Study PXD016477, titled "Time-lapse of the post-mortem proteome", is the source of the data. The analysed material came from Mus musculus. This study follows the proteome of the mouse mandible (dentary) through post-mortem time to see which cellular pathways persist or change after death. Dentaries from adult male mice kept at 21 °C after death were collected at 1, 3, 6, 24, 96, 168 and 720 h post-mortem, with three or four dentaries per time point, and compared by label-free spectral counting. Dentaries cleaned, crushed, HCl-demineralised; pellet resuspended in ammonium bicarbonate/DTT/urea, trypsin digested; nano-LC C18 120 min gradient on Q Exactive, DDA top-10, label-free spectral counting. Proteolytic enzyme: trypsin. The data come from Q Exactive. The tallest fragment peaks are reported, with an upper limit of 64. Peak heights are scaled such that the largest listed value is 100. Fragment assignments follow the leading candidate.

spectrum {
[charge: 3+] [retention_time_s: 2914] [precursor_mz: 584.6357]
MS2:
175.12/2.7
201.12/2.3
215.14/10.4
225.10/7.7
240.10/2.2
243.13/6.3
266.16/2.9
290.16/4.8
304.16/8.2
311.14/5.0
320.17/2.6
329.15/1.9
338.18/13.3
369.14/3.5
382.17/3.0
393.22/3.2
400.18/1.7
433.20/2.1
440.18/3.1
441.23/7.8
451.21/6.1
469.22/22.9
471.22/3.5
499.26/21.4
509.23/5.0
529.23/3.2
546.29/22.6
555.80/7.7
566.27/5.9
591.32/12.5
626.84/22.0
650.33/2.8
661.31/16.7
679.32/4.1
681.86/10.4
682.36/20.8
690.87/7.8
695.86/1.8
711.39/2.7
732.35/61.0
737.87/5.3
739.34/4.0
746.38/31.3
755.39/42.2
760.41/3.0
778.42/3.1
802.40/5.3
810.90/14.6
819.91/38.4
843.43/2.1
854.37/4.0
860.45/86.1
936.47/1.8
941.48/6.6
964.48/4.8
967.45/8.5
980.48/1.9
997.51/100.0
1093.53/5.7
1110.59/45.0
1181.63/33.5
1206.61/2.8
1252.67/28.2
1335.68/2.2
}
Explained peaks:
175.12  y1 +R
304.16  y2 +E
433.20  y3 +E
546.29  y4 +I
661.31  y5 +D
732.35  y6 +A
860.45  y7 +K
997.51  y8 +H
499.26  y8++
1110.59  y9 +L
555.80  y9++
1181.63  y10 +A
591.32  y10++
1252.67  y11 +A
626.84  y11++
690.87  y12++ +Q
819.91  y14++ +EE
243.13  b2 +LE
755.39  b7
1206.61  b11
843.43  y7-NH3
980.48  y8-NH3
681.86  y12-H2O++
682.36  y12-NH3++
746.38  y13-H2O++
810.90  y14-H2O++
215.14  a2
266.16  internal HK
311.14  internal EQA-H2O
329.15  internal EQA
393.22  internal AALH
400.18  internal EQAA
Best hit: LEEQAALHKADIEER
Confidence: 0.99
Formula: C74H122N22O27 | Theoretical neutral mass: 1750.8850 Da | Precursor error: +0.2 ppm | Share of listed intensity explained: 81% | Backbone bonds with an ion: 14 of 14 | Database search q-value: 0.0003 | Source protein: Plectin (Plec, Q9QXS1) | Organism: Mus musculus | Measured neutral mass: 1750.885 Da | Stretches of unproven order: none